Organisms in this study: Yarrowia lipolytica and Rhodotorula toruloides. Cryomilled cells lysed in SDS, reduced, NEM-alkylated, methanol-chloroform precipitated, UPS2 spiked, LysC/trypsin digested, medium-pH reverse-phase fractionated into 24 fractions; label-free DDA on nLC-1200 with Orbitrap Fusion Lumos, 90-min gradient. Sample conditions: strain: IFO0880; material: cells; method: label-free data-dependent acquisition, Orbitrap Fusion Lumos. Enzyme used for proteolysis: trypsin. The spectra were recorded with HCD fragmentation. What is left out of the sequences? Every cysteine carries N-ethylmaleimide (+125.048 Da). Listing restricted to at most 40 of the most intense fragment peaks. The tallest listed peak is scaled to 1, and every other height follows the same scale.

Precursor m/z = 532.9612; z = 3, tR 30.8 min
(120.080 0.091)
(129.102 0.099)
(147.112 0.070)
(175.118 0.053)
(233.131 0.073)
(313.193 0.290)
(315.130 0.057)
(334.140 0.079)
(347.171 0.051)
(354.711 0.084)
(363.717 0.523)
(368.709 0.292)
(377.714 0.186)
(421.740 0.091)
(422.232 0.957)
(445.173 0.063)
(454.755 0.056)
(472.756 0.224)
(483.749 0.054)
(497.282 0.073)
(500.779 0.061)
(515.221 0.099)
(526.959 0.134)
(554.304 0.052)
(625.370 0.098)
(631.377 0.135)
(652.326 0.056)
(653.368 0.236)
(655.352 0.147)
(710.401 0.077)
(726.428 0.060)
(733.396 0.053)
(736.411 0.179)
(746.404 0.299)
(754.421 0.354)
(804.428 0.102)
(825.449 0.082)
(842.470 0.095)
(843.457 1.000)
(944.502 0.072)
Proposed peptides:
1) RKPDGVTPN[Deamidated]GLNVTK [99%]
Precursor mass error: -0.8 ppm | Matched intensity: 66% | Bond coverage: 7 of 14 | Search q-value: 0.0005
Peak identities: 843.46 is y8, 422.23 is y8++, 754.42 is b7, 746.40 is y7, 368.71 is b7-H2O++, 653.37 is b6, 472.76 is y9++, 377.71 is b7++, 736.41 is b7-H2O, 631.38 is y6, 526.96 is precursor-H2O+++, 129.10 is y1-H2O, 825.45 is y8-H2O, 497.28 is b4, 944.50 is y9, 147.11 is y1, 726.43 is a7, 483.75 is b9++, 554.30 is b5